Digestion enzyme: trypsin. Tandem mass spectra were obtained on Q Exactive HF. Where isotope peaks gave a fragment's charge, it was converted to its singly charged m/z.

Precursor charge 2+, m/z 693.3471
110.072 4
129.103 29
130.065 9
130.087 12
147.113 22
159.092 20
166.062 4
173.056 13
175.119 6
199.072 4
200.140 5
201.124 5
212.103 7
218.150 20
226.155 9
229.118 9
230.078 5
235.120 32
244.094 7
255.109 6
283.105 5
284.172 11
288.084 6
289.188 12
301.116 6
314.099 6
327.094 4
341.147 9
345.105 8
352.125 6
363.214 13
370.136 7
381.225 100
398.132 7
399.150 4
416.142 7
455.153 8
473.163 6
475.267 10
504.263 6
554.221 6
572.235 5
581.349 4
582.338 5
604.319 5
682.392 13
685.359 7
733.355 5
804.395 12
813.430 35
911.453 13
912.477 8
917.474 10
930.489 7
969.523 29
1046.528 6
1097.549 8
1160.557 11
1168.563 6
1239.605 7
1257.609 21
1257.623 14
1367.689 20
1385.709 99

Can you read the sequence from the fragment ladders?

The precursor is at m/z 693.3471, its charge is 2+, and its neutral mass is 1384.680 Da.

With water plus a proton (19.018) as the starting point, the y ladder from the C-terminus reads:
y1 147.113: +128.095 = K
y2 218.150: +71.037 = A
y3 289.188: +71.038 = A
y4 475.267: +186.079 = W
y5 604.319: +129.052 = E
y6 733.355: +129.036 = E
y7 804.395: +71.040 = A
y8 917.474: +113.079 = L/I
y9 1046.528: +129.054 = E
y10 1160.557: +114.029 = N
y11 1257.609: +97.052 = P
MH+ exceeds the last y ion by 128.08, corresponding to K

Here is the b series, read from the N-terminus and starting from a proton (1.007):
b2 226.155: +225.148 = maybe K + P; order not shown
b? 911.453: +685.298 = a gap that this step does not resolve
b? 1168.563: +257.110 = maybe A + W, or E + Q; order not shown
b? 1239.605: +71.042 = A
What remains between the final b ion and the whole peptide (MH+, less water)? 128.07 = K

Peptide match KPNELAEEWAAK; calc. mass 1384.699 Da. The masses do not tell L from I, so that choice is not read from the ladders.

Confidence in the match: 90%
Peak identities: 147.113 y1; 218.150 y2; 289.188 y3; 475.267 y4; 604.319 y5; 733.355 y6; 804.395 y7; 917.474 y8; 1046.528 y9; 1160.557 y10; 1257.609 y11; 226.155 b2; 911.453 b8; 1168.563 b10; 1239.605 b11; 129.103 y1-H2O; 130.087 y1-NH3; 200.140 y2-H2O; 201.124 y2-NH3; 1385.709 precursor; 341.147 internal PNE; 159.092 immonium W